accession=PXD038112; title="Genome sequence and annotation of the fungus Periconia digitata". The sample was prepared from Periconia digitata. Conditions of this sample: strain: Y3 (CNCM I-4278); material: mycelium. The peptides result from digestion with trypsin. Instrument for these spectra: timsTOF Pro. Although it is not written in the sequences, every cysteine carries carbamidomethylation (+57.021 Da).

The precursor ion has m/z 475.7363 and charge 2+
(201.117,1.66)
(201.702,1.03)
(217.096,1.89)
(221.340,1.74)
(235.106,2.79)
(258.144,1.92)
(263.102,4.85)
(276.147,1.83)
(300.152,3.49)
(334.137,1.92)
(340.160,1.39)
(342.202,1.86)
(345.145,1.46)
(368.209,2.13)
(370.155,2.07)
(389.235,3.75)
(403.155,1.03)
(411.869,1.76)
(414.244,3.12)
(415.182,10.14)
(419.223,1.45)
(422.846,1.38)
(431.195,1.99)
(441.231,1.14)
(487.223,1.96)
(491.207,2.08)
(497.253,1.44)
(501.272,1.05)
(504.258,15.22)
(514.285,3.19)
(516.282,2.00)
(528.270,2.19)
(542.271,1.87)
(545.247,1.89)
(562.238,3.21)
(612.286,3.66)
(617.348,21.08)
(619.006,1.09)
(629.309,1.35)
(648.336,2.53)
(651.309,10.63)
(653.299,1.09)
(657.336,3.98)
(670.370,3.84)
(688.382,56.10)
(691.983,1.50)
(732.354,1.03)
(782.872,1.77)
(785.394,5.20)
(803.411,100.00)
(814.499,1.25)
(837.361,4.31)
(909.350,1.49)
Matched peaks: y3 at 389.24; y4 at 504.26; y5 at 617.35; y6 at 688.38; y7 at 803.41; b2 at 263.10; b3 at 334.14; b5 at 562.24; y2-H2O at 258.14; y6-H2O at 670.37; y7-H2O at 785.39; a2 at 235.11; int. DAL at 300.15; int. LDL at 342.20; int. DALD at 415.18
First choice: FDALDLEK
Est. probability: 99%
Formula: C43H67N9O15
Precursor error: -18.5 ppm
Matched intensity: 75%
Bond coverage: 5 of 7
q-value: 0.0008
Taxon: Periconia digitata
Observed mass: 949.458 Da
Stretches of unproven order: L6-K8